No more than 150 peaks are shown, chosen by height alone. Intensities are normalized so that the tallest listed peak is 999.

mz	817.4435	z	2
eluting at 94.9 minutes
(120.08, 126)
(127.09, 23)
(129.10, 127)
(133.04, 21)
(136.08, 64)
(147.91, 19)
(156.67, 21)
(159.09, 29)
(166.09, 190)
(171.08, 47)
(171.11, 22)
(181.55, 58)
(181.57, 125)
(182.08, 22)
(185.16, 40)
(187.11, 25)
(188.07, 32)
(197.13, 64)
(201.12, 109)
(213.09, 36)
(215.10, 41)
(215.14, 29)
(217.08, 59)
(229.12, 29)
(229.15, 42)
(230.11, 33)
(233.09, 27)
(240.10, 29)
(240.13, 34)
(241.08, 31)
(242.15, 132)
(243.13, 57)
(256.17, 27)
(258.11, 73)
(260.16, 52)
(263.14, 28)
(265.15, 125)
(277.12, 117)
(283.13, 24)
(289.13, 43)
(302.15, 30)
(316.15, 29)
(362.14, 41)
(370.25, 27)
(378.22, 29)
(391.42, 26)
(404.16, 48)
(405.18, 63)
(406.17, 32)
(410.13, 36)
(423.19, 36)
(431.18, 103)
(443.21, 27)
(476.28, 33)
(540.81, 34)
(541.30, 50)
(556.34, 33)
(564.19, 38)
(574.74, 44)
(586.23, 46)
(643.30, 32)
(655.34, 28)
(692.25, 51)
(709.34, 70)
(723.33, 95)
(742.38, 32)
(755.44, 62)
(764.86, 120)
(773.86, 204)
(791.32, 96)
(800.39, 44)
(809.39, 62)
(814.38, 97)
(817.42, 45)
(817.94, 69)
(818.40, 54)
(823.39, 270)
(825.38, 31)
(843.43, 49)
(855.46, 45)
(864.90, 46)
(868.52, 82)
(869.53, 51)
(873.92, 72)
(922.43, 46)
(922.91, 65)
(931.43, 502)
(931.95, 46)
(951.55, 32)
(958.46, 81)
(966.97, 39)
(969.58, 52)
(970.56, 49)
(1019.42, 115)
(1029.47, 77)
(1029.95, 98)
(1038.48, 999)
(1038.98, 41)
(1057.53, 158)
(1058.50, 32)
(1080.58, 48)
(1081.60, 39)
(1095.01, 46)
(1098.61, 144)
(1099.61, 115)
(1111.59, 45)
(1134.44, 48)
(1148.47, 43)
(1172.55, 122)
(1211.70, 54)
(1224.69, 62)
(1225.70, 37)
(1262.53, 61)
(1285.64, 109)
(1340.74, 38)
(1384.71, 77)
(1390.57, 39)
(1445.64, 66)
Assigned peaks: 120.08 [immonium F]; 166.09 [y1]; 277.12 [y2-H2O]; 370.25 [b3]; 378.22 [b7 2+]; 405.18 [y3-H2O]; 423.19 [y3]; 476.28 [b9-H2O 2+]; 540.81 [b10-H2O 2+]; 541.30 [b10-NH3 2+]; 556.34 [b5]; 755.44 [b7]; 868.52 [b8]; 869.53 [b8 iso1]; 951.55 [b9-H2O]; 969.58 [b9]; 1080.58 [b10-H2O]; 1081.60 [b10-NH3]; 1098.61 [b10]; 1211.70 [b11]
Candidate peptides:
  KLQSVQALTEIQEF - 0.99
Monoisotopic mass: 1632.8723 Da
Mass error: +0.1 ppm
Cleavages seen: 8 of 13
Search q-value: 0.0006
Source protein: DNA-dependent protein kinase catalytic subunit (PRKDC, P78527)
Location: 3128-3141
Taxon: Homo sapiens
Neutral mass: 1632.872 Da

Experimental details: The sample is from Homo sapiens. For digestion, chymotrypsin was used. Precursors were fragmented using HCD; instrument: Orbitrap Eclipse.